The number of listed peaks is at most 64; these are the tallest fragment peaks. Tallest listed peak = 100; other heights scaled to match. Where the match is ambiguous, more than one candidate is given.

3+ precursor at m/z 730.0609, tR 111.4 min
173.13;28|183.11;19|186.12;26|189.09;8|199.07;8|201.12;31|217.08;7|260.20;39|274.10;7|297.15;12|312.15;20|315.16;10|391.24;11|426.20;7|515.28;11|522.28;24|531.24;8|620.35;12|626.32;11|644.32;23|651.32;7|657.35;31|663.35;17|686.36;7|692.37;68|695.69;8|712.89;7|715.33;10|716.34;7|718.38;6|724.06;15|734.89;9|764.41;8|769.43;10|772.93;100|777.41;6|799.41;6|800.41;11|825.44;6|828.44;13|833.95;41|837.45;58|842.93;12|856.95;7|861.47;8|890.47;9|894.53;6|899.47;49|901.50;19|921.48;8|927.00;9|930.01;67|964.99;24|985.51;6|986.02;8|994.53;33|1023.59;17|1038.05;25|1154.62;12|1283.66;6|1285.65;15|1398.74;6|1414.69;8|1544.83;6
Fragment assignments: [(260.20, "y2 +IK"), (391.24, "y3 +M"), (522.28, "y4 +M"), (651.32, "y5 +E"), (772.93, "y13++"), (837.45, "y14++ +E"), (901.50, "y15++ +K"), (930.01, "y16++ +G"), (994.53, "y17++ +E"), (1038.05, "y18++ +S"), (692.37, "y18+++"), (201.12, "b2 +LS"), (515.28, "b5 +EGK"), (644.32, "b6 +E"), (663.35, "b12++"), (712.89, "b13++ +V"), (769.43, "b14++ +L"), (833.95, "b15++ +E"), (899.47, "b16++ +M"), (964.99, "b17++ +M"), (828.44, "y14-H2O++"), (985.51, "y17-H2O++"), (986.02, "y17-NH3++"), (183.11, "b2-H2O"), (312.15, "b3-H2O"), (626.32, "b6-H2O"), (825.44, "b15-NH3++"), (890.47, "b16-H2O++"), (173.13, "a2"), (724.06, "prec-H2O+++"), (186.12, "internal GK"), (189.09, "internal SE-CO"), (199.07, "internal SE-H2O"), (217.08, "internal SE"), (274.10, "internal SEG"), (297.15, "internal EGK-H2O"), (315.16, "internal EGK")]
ID: LSEGKEPLTVRDVLEMMIK, probability 99%
Modifications: none | Formula: C95H166N24O30S2 | Monoisotopic mass: 2187.1643 Da | Backbone bonds with an ion: 12 of 18 | Organism: Bacillus atrophaeus | Precursor neutral mass: 2187.161 Da | Stretches of unproven order: P7-D12, I18-K19

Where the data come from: In terms of species, the sample is from Bacillus atrophaeus ATCC 9372. The sample: strain: ATCC 9372; material: spores; extract: SDS-PAGE single band, trypsin digest. Protein digestion was performed with trypsin. The instrument used was Q Exactive HF.